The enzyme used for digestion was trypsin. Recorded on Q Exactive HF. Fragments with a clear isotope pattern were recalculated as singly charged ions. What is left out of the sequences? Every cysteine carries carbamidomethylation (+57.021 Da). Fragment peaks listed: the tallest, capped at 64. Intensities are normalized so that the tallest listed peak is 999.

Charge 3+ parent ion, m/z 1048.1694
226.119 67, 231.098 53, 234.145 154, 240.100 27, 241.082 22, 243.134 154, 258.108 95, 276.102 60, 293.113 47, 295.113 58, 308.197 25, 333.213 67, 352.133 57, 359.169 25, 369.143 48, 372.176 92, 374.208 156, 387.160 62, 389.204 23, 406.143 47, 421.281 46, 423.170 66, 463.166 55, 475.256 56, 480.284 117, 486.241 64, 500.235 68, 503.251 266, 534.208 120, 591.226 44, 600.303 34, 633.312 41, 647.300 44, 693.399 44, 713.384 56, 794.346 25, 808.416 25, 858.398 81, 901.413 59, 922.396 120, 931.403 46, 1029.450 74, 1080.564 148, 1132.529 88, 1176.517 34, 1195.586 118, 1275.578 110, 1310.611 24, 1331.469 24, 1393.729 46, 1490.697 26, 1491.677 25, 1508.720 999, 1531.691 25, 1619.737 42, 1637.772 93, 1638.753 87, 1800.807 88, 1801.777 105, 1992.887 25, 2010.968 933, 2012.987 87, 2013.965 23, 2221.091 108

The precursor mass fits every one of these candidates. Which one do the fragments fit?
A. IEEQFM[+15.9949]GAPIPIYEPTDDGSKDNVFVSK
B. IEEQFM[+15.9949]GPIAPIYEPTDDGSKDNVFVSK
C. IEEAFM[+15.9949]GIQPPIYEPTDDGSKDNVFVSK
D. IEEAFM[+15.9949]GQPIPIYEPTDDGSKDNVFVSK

It is A, IEEQFM[+15.9949]GAPIPIYEPTDDGSKDNVFVSK. Compare the matched b and y ions: 20 for A, 18 for B, 16 for C and 18 for D.

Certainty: confident, 99%
Labelled peaks: internal-GAP 226.12; y2 234.15; internal-EQ-H2O 240.10; b2 243.13; internal-EQ 258.11; internal-M[+15.9949]GA 276.10; internal-YE 293.11; internal-FM[+15.9949] 295.11; internal-PIP 308.20; y3 333.21; internal-FM[+15.9949]G 352.13; b3 372.18; internal-PIY 374.21; internal-PIPI 421.28; internal-QFM[+15.9949] 423.17; y4 480.28; b4 500.24; internal-PIYE 503.25; internal-PIYEP 600.30; b5 647.30; y6 693.40; internal-PIPIYE 713.38; b6 794.35; y7 808.42; b8-CH4SO 858.40; b8 922.40; y10 1080.56; b10 1132.53; y11 1195.59; y12 1310.61; y14-H2O 1490.70; y14-NH3 1491.68; y14 1508.72; y15-H2O 1619.74; y15 1637.77; y16 1800.81; y18 2010.97; y20 2221.09